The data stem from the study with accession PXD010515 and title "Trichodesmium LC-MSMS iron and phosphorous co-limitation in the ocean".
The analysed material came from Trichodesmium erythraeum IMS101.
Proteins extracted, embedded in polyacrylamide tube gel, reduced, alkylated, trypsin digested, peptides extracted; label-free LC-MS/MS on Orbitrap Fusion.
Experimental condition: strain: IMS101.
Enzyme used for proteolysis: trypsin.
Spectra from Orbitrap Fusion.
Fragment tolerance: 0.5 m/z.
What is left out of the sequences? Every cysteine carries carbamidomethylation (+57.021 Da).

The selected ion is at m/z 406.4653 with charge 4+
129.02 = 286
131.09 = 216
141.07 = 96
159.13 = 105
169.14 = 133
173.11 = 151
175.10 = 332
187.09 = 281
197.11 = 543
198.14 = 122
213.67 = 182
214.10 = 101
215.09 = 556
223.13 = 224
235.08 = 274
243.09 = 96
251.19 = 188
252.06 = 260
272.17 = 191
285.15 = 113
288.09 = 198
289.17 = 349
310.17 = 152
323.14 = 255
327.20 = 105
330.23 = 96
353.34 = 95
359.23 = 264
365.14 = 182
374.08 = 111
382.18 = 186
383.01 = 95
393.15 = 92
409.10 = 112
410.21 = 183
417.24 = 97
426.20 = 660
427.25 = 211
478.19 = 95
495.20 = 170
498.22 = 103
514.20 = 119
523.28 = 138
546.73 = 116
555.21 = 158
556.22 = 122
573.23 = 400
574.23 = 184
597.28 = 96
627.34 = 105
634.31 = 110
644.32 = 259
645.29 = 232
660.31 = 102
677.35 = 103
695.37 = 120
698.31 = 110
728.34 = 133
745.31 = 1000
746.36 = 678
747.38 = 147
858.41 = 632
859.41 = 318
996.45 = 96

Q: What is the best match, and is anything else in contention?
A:
1. EIISANHLTAFHNR (98%)

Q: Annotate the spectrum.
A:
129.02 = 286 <n/a>
131.09 = 216 <n/a>
141.07 = 96 <n/a>
159.13 = 105 <n/a>
169.14 = 133 <n/a>
173.11 = 151 <n/a>
175.10 = 332 <y1>
187.09 = 281 <n/a>
197.11 = 543 <n/a>
198.14 = 122 <n/a>
213.67 = 182 <n/a>
214.10 = 101 <n/a>
215.09 = 556 <a2>
223.13 = 224 <n/a>
235.08 = 274 <n/a>
243.09 = 96 <b2>
251.19 = 188 <n/a>
252.06 = 260 <n/a>
272.17 = 191 <n/a>
285.15 = 113 <n/a>
288.09 = 198 <n/a>
289.17 = 349 <y2>
310.17 = 152 <n/a>
323.14 = 255 <n/a>
327.20 = 105 <n/a>
330.23 = 96 <n/a>
353.34 = 95 <n/a>
359.23 = 264 <n/a>
365.14 = 182 <n/a>
374.08 = 111 <n/a>
382.18 = 186 <n/a>
383.01 = 95 <n/a>
393.15 = 92 <n/a>
409.10 = 112 <n/a>
410.21 = 183 <n/a>
417.24 = 97 <n/a>
426.20 = 660 <y3>
427.25 = 211 <y3 13C>
478.19 = 95 <n/a>
495.20 = 170 <n/a>
498.22 = 103 <y8++>
514.20 = 119 <b5>
523.28 = 138 <n/a>
546.73 = 116 <n/a>
555.21 = 158 <y9++ or y4-H2O>
556.22 = 122 <n/a>
573.23 = 400 <y4>
574.23 = 184 <y4 13C>
597.28 = 96 <n/a>
627.34 = 105 <n/a>
634.31 = 110 <y11++>
644.32 = 259 <y5>
645.29 = 232 <n/a>
660.31 = 102 <n/a>
677.35 = 103 <n/a>
695.37 = 120 <n/a>
698.31 = 110 <n/a>
728.34 = 133 <y6-NH3>
745.31 = 1000 <y6>
746.36 = 678 <n/a>
747.38 = 147 <n/a>
858.41 = 632 <y7>
859.41 = 318 <y7 13C>
996.45 = 96 <n/a>

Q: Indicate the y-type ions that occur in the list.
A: y1, y2, y3, y4, y5, y6, y7, y8 and y11.

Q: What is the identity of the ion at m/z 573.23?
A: Peak m/z 573.23 -> y4: the last 4 residues (FHNR), charge 1+.

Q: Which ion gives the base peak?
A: m/z 745.31 is due to y6, that is, the last 6 residues (TAFHNR), charge 1+.

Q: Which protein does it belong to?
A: Glycosyl transferase, family 2 (Tery_1492, Q115P5), residues 1016 to 1029.